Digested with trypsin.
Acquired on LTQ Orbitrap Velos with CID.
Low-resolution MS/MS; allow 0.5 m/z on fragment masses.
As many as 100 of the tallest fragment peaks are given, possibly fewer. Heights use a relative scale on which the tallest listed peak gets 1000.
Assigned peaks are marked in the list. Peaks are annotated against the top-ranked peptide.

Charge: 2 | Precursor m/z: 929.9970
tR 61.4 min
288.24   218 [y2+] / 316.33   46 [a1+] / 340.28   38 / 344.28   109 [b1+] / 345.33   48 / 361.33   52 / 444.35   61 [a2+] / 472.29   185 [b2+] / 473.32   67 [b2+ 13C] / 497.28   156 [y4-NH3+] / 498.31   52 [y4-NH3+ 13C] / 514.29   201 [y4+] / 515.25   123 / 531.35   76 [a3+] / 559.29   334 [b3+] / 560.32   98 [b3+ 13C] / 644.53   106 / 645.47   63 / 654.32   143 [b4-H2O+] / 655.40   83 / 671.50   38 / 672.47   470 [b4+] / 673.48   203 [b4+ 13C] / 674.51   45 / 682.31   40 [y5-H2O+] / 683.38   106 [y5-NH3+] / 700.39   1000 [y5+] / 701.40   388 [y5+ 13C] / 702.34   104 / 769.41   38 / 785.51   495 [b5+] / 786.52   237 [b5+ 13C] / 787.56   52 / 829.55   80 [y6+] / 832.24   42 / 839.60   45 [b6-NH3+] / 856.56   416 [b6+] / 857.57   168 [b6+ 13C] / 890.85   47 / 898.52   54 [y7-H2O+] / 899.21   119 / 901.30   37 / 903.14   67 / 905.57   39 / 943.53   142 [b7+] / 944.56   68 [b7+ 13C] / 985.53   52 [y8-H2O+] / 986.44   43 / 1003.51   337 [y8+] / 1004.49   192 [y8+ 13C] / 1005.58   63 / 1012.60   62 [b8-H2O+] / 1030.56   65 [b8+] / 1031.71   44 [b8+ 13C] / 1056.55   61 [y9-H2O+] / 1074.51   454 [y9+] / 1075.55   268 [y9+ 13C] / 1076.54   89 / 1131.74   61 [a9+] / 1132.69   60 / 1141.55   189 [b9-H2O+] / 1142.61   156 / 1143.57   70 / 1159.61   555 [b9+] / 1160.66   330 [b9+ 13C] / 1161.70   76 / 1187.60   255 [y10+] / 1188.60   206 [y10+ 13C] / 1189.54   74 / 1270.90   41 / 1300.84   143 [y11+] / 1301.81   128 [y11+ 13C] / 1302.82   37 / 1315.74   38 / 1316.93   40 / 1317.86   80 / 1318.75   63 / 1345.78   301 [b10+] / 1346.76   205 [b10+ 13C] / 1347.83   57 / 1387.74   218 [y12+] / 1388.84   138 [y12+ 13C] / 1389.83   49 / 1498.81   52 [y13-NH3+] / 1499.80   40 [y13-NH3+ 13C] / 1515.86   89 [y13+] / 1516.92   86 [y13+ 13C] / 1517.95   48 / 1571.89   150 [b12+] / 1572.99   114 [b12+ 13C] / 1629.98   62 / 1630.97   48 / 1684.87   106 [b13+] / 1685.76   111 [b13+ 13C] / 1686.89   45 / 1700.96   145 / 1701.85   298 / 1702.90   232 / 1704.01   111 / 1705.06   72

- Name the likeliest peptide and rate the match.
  {"(+229.16)-NQSLLASSEWPELR": 0.99}

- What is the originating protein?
  Protein mono-ADP-ribosyltransferase PARP4 (PARP4, Q9UKK3), residues 1221 to 1234.